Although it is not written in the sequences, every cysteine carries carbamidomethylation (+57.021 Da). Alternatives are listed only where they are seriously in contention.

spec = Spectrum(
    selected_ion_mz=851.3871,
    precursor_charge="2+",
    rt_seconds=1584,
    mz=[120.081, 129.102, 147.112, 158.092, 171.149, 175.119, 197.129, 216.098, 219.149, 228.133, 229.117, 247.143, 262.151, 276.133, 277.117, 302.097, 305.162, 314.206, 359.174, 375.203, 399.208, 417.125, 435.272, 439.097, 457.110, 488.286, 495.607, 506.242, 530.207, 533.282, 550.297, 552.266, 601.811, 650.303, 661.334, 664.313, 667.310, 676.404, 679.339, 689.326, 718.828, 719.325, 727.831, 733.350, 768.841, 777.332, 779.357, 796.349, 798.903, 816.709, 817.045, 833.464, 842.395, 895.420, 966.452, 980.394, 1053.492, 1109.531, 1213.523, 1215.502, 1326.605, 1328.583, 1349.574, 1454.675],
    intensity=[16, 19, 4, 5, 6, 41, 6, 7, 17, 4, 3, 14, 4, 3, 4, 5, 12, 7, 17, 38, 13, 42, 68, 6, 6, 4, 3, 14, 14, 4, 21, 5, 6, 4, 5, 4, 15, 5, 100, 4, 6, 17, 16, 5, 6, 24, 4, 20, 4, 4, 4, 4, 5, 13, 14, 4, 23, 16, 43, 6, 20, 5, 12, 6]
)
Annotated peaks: Imm-F = 120.081, y1-NH3 = 158.092, y1 = 175.119, a2 = 219.149, internal VQ = 228.133, internal VE = 229.117, b2 = 247.143, y2 = 262.151, b3 = 375.203, y3 = 399.208, b4 = 488.286, y5 = 667.310, y12-H2O++ = 718.828, y12-NH3++ = 719.325, y12++ = 727.831, y6 = 796.349, precursor-NH3++ = 842.395, y7 = 895.420, y8 = 966.452, y9 = 1053.492, y10 = 1213.523, y11 = 1326.605, y12 = 1454.675
Candidates:
- FVQLCSAVEHMHSR isolated at M+1, high, 90%
Modified residues: only the fixed ones; Molecular formula: C72H113N23O21S2; Theoretical neutral mass: 1699.7923 Da; Protein match: Serine/threonine-protein kinase Nek6 (NEK6, Q9HC98); Position in protein: 153-166; Protein's organism: Homo sapiens; Observed mass: 1700.760 Da (M+1 peak)

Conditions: Organism of origin: Homo sapiens. Recorded for this sample: run type: fraction series; strain: Hep3B; material: cells; health: hepatocellular carcinoma; method: Q Exactive, data-dependent LC-MS/MS; fraction: fraction 14. Fragment ions were generated by HCD.